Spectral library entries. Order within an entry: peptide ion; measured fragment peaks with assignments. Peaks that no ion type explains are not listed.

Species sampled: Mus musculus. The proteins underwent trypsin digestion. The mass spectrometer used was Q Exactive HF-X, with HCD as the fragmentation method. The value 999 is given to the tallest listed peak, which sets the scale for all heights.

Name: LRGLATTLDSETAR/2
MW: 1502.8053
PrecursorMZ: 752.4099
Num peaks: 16
175.119 899 y1
229.130 646 y2-NH3
253.166 358 b2-NH3
270.193 242 b2
310.189 115 b3-NH3
330.177 98 y3-NH3
347.204 272 y3
563.278 999 y5
743.403 443 p-H2O^2
892.437 124 y8
941.544 725 b9
1064.531 152 y10
1157.629 167 b11
1234.631 316 y12
1258.671 56 b12
1329.704 115 b13
Match confidence: very strong